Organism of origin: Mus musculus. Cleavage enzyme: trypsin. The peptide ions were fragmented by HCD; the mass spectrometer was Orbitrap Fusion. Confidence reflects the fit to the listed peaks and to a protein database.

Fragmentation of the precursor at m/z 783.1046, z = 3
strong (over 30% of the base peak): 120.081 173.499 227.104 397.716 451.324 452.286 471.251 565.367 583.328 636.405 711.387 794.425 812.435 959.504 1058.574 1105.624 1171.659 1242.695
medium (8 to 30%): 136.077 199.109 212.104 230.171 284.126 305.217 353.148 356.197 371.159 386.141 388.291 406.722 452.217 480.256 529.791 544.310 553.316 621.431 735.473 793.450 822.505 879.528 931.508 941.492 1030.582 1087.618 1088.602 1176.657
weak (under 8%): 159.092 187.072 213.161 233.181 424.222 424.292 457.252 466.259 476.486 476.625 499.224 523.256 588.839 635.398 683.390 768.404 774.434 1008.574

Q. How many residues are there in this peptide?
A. 16 residues in total.

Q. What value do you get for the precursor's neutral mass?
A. Computed: 2346.292 Da. Method: (m/z − 1.00728) × 3.

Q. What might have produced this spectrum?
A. [TMTpro]-FMQTFVLAPEGSVANK[TMTpro]
Confidence in the match: 99%

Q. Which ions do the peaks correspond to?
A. immonium F (120.081), EG internal (187.072), PE-CO internal (199.109), VL internal (213.161), PE internal (227.104), PEG internal (284.126), whole tag (305.217), PEGS internal (371.159), a1 (424.292), y1 (451.324), b1 (452.286), y8-H2O²⁺ (544.310), y8²⁺ (553.316), y2 (565.367), b2 (583.328), y9²⁺ (588.839), y3 (636.405), a3 (683.390), b3 (711.387), y4 (735.473), b4-H2O (794.425), b4 (812.435), y5 (822.505), y6 (879.528), a5 (931.508), b5-H2O (941.492), b5 (959.504), y7 (1008.574), a6 (1030.582), b6 (1058.574), y8-H2O (1087.618), y8-NH3 (1088.602), y8 (1105.624), b7 (1171.659), y9 (1176.657), b8 (1242.695)

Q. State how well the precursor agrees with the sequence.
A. The expected m/z is 783.1040, making the error +0.7 ppm.

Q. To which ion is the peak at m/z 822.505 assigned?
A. What appears at m/z 822.505 is y5, namely the last 5 residues (SVANK), charge 1+.

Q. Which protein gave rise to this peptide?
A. Ras GTPase-activating protein-binding protein 1 (G3bp1, P97855), residues 108 to 123.